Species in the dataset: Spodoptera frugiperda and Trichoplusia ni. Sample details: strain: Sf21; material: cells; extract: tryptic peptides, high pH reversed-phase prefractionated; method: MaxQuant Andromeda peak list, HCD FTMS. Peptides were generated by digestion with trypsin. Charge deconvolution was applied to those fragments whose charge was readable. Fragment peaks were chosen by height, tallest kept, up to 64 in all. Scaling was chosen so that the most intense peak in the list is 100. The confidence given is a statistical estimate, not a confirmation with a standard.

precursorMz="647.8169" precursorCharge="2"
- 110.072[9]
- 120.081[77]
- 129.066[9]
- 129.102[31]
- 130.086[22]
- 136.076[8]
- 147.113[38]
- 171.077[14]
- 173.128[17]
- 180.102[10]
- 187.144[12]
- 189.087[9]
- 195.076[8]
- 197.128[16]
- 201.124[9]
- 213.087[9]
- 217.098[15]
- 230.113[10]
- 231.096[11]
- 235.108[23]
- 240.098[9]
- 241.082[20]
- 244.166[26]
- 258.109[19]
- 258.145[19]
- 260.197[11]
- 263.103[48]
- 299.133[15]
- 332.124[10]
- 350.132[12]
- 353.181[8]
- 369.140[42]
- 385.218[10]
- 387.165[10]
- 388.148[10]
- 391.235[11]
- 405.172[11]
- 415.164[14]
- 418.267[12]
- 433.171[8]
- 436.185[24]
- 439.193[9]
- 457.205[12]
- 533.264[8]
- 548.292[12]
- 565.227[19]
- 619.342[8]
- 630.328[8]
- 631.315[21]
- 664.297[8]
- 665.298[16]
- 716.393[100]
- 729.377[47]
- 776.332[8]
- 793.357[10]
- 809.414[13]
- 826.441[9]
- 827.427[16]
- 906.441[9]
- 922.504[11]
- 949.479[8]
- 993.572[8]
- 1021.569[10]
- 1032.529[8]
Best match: FDSTQPSNSALK (prob. 0.99)
Calculated monoisotopic mass: 1293.6201 Da; Matched intensity: 43%; Bond coverage: 7 of 11; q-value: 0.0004; Organism: Spodoptera frugiperda
Peak assignments: imm. F = 120.081, y1-H2O = 129.102, y1-NH3 = 130.086, y1 = 147.113, a2 = 235.108, y2 = 260.197, b2 = 263.103, int(PSN) = 299.133, b3-H2O = 332.124, b3 = 350.132, y4 = 418.267, b4-H2O = 433.171, int(PSNSA) = 457.205, y6 = 619.342, y7 = 716.393, y8-H2O = 826.441, y8-NH3 = 827.427, y10 = 1032.529